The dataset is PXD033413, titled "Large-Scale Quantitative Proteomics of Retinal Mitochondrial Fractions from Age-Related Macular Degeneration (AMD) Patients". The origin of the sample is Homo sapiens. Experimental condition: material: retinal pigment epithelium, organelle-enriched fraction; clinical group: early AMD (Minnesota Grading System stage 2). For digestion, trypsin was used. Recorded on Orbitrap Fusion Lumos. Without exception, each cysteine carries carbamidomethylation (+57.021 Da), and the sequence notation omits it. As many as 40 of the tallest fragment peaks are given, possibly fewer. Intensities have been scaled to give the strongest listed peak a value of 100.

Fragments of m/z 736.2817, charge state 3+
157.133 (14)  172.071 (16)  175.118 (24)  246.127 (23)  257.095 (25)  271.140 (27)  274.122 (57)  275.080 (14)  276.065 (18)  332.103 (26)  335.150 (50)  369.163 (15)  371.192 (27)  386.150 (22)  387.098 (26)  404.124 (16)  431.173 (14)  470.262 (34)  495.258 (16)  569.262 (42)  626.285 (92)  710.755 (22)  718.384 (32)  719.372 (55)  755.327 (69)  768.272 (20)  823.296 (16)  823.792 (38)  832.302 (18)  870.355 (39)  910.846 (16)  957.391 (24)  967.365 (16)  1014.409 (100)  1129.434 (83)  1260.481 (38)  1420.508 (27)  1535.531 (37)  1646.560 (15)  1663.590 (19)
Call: LCNGVQDCMDGSDEGPHCR
Conf.: 99%
Could also be: nothing close
Elemental formula: C83H131N29O34S4; Theoretical neutral mass: 2205.8296 Da; Precursor error: -2.9 ppm; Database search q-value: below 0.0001; Protein match: Prolow-density lipoprotein receptor-related protein 1 (LRP1, Q07954); Protein positions: 91-109; Organism: Homo sapiens; Measured neutral mass: 2205.823 Da; Order taken from the database: L1-C2, N3-V5, P16-H17
Fragment matches: y1 175.12, y2 335.15, y4 569.26, y5 626.29, y6 755.33, y7 870.36, y8 957.39, y9 1014.41, y10 1129.43, y11 1260.48, y12 1420.51, y12^2 710.76, y13 1535.53, y13^2 768.27, y14 1663.59, y14^2 832.30, y17^2 967.37, b2 274.12, y6-H2O^2 369.16, y14-NH3 1646.56, y14-H2O^2 823.30, y14-NH3^2 823.79, a2 246.13, internal-NG 172.07, internal-NGV 271.14, internal-CN 275.08, internal-DC 276.07, internal-CNG 332.10, internal-QDC 404.12, internal-CNGV 431.17